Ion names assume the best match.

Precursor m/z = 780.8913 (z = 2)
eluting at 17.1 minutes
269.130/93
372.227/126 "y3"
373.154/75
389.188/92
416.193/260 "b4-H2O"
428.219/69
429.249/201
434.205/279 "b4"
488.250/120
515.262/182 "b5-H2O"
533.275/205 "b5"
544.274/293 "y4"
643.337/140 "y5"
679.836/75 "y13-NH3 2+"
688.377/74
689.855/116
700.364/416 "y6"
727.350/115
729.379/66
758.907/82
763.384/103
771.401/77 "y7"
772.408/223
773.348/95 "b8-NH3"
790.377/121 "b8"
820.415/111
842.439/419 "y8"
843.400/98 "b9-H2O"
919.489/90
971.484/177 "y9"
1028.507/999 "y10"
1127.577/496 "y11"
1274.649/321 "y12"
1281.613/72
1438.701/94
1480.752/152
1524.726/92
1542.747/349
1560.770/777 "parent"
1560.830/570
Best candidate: ANTFVGEAAGVD(+57.02)PQK [0.65]; alternatively ANTFVGEAAGVDPQK(+57.02) [0.10]
The site of the modification is ambiguous.

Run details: Protein digestion was performed with trypsin. Instrument = timsTOF Pro.